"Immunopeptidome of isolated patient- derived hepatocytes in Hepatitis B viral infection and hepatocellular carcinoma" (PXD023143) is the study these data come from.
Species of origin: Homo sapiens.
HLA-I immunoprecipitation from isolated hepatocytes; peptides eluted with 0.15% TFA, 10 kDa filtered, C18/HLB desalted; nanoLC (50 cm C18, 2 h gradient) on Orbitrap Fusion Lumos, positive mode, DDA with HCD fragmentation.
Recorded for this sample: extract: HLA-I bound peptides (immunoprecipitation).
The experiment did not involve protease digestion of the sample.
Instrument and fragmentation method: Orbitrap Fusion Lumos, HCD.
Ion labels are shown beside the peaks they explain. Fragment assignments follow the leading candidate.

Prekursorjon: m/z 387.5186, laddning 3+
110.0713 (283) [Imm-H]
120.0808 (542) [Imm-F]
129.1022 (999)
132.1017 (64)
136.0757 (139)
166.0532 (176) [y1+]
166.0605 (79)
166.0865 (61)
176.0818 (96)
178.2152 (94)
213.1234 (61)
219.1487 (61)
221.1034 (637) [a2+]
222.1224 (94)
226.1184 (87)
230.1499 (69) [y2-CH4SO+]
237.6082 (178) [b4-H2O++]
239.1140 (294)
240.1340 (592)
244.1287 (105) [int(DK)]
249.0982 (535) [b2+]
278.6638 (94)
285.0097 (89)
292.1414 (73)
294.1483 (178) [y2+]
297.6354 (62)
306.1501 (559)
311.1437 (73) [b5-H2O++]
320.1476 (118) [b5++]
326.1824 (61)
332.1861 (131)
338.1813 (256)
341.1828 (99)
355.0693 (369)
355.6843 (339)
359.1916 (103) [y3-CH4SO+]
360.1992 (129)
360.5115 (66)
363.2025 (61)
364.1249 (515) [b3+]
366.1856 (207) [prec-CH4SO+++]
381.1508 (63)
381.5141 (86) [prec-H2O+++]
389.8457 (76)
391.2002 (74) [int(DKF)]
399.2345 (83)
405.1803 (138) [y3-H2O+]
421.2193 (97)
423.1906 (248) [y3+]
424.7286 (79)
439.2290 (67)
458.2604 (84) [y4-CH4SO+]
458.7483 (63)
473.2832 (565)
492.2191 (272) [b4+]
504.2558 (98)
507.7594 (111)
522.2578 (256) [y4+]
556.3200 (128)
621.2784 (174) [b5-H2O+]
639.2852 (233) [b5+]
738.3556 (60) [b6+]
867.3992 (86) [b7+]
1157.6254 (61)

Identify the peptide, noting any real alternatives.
{"[Gln->pyro-Glu]-QHDKFVEKM[Oxidation]": "almost certain"}

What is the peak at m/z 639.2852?
Assignment for m/z 639.2852: b5+, i.e. the first 5 residues (QHDKF), charge 1+.

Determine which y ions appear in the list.
y1, y2, y3 and y4.